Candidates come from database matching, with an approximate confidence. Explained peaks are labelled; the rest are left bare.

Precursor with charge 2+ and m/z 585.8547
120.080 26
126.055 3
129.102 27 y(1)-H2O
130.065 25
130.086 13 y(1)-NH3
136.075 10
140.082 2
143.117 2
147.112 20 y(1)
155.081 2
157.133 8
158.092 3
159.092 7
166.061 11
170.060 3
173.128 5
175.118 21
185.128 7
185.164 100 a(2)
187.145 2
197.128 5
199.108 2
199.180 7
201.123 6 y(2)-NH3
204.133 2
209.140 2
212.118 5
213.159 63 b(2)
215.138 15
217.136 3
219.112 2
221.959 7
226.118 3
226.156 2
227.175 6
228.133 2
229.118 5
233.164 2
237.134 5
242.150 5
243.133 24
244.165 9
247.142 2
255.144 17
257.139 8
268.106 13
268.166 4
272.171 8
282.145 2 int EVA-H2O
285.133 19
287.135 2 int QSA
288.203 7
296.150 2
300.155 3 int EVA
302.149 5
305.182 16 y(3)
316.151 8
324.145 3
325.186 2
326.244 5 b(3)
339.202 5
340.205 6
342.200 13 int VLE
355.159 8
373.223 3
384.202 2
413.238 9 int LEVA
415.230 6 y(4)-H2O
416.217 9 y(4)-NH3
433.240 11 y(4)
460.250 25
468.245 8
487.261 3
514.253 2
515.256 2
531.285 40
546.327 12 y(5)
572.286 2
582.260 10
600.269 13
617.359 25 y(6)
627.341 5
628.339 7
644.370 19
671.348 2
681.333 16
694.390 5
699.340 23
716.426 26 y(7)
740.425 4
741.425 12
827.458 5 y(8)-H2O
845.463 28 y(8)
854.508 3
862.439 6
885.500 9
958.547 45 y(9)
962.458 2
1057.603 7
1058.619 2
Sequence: IVLEVALQSAK (confident)
Precursor error: -6.1 ppm | Explained intensity: 43% | Bond coverage: 8 of 10 | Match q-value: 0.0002 | Source protein: Golgin subfamily A member 3 (Golga3, P55937) | Residues: 772-782 | Order not fixed by the main ion series: I1-V2, S9-A10
Likely also present: ESFVHVPPSMLASTPR (3+, m/z 585.63): 175.12 is y(1), 272.17 is y(2), 460.25 is y(4), 531.29 is y(5), 644.37 is y(6), 699.34 is b(6), 862.44 is y(8)

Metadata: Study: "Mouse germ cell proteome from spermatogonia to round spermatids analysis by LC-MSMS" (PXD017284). This one is from Mus musculus. enzyme=trypsin. The peptide ions were fragmented by HCD; the mass spectrometer was Q Exactive HF.